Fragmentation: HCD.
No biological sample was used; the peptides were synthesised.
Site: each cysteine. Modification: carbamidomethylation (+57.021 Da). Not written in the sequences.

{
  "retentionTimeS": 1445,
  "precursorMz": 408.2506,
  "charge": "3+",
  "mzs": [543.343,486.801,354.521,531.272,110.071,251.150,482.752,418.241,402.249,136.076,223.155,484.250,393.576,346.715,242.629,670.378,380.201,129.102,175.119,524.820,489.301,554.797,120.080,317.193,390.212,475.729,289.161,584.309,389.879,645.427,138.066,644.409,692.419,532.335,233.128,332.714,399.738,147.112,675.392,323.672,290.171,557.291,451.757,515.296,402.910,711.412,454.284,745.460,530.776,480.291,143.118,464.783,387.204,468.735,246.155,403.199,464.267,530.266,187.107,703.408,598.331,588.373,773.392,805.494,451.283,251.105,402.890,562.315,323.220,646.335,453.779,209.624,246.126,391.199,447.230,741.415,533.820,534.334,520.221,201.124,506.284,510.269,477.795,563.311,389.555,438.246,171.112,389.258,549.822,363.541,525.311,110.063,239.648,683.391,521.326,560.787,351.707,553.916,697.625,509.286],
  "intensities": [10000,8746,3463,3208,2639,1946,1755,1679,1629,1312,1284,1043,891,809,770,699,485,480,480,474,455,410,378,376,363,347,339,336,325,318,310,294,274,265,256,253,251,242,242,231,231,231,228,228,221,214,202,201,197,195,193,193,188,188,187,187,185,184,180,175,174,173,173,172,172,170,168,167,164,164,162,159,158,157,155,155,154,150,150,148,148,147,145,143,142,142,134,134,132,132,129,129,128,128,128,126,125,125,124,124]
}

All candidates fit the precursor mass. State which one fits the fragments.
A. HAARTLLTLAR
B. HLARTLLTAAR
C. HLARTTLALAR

The answer is B, HLARTLLTAAR.

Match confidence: secure, 99%
Fragment assignments: 110.071 imm. H; 175.119 y1; 209.624 y4^2+; 223.155 a2; 239.648 b4^2+; 246.155 y2; 251.150 b2; 290.171 b5^2+; 317.193 y3; 346.715 b6^2+; 402.249 precursor-H2O^3+; 418.241 y4; 451.283 y8^2+; 453.779 b8^2+; 477.795 y9-H2O^2+; 480.291 b9-H2O^2+; 486.801 y9^2+; 489.301 b9^2+; 524.820 b10^2+; 534.334 y10-H2O^2+; 543.343 y10^2+; 562.315 b5-NH3; 644.409 y6; 675.392 b6-NH3; 692.419 b6; 745.460 y7